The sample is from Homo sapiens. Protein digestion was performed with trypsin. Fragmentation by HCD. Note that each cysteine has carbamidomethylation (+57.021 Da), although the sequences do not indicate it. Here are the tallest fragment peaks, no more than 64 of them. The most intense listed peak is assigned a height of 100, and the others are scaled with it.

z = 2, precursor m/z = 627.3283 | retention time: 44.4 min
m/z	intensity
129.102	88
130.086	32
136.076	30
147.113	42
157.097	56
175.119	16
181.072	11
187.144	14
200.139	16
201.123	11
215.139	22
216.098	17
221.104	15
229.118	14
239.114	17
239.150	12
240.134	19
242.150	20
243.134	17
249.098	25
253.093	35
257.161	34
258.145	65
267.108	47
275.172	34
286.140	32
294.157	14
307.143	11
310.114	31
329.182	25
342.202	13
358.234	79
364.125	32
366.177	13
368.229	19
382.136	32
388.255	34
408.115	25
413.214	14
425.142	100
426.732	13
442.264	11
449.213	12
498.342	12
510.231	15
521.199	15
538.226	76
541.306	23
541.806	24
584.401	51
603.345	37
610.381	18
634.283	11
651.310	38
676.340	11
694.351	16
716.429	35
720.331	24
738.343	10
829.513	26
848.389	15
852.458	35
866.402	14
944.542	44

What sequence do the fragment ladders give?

The neutral mass of the precursor (m/z 627.3283, 2+) is 1252.642 Da.

y series, C-terminal end first, starting from the mass of water plus a proton (19.018):
y1 147.113: +128.095 = K
y2 275.172: +128.059 = Q
y3 388.255: +113.083 = L/I
y5 603.345: +215.090 = a gap, perhaps N + T, or Q + S
y6 716.429: +113.084 = L/I
y7 829.513: +113.084 = L/I
y8 944.542: +115.029 = D
Between the last y ion and the whole peptide (MH+): 309.11 = a stretch of undetermined residues

b-ion ladder, read starting at the N-terminus, from a single proton (1.007):
b 310.114: +309.107 = a stretch of undetermined residues
b 425.142: +115.028 = D
b 538.226: +113.084 = L/I
b 651.310: +113.084 = L/I
b 738.343: +87.033 = S
b 866.402: +128.059 = Q
Delta (MH+ - H2O - last b): 369.24 = a stretch of undetermined residues

That gives [309.107]DLLSQLQK; these steps do not settle the rest. Any L could be I.

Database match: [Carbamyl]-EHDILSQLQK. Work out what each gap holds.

309.107 Da is [Carbamyl]-EH, whose residues add up to 309.107.
Calculated mass 1252.641 Da; observed 1252.642 Da.

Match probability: 0.99
Labelled peaks:
m/z 147.113: y1
m/z 275.172: y2
m/z 388.255: y3
m/z 603.345: y5
m/z 716.429: y6
m/z 829.513: y7
m/z 944.542: y8
m/z 541.306: y9²⁺
m/z 310.114: b2
m/z 425.142: b3
m/z 538.226: b4
m/z 651.310: b5
m/z 738.343: b6
m/z 866.402: b7
m/z 129.102: y1-H2O
m/z 130.086: y1-NH3
m/z 257.161: y2-H2O
m/z 258.145: y2-NH3
m/z 720.331: b6-H2O
m/z 848.389: b7-H2O
m/z 510.231: a4
m/z 329.182: LSQ internal
m/z 342.202: DIL internal
m/z 366.177: HDI internal
m/z 442.264: ILSQ internal
m/z 541.806: y9²⁺ M+1